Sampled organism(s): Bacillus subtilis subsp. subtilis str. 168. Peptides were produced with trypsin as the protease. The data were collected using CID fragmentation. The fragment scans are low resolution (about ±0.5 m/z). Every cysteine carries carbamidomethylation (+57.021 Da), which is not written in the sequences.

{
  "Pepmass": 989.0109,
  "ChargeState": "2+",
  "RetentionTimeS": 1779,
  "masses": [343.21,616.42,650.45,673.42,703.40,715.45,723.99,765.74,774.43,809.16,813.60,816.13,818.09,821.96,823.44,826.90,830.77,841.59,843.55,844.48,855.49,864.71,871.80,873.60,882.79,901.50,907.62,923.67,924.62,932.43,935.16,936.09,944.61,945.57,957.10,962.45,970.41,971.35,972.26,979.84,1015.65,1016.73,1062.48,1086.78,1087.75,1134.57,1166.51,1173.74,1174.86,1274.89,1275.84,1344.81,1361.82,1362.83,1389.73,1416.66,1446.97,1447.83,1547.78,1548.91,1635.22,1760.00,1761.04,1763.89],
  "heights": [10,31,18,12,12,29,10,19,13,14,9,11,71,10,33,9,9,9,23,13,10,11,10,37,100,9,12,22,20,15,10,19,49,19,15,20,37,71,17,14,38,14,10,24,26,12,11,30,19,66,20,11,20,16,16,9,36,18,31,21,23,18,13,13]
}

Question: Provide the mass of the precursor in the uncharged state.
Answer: Using (m/z − 1.00728) × 2, the mass is 1976.007 Da.

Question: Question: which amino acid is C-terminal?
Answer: Lysine (K).

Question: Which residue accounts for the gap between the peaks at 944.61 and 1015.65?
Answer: Between the peaks lies a gap of 71.04, matching alanine (A), for which the residue mass is 71.04.

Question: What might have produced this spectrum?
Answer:
1) NVESTGDTSAATKVGELVAK [firm]

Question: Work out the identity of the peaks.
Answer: 882.79 [y18(2+)], 818.09 [y17(2+)], 1274.89 [y13], 944.61 [y9], 1015.65 [y10], 873.60 [y18-H2O(2+) or b9-H2O], 1446.97 [y15], 1547.78 [y16 or b16], 616.42 [y6], 1173.74 [y12], 715.45 [y7], 1086.78 [y11], 843.55 [y8], 1275.84 [y13+i], 1361.82 [b14], 962.45 [b10], 1174.86 [y12+i], 945.57 [y9+i], 1760.00 [b18], 1447.83 [y15+i], 1389.73 [y14], 1362.83 [b14+i], 1016.73 [y10+i], 809.16 [y17-H2O(2+)], 1763.89 [y18], 844.48 [y8+i], 1761.04 [b18+i], 774.43 [y16(2+) or b16(2+)], 703.40 [b7], 1134.57 [b12], 343.21 [b3], 723.99 [y15(2+)]

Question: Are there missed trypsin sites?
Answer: Uncut after K13; total 1.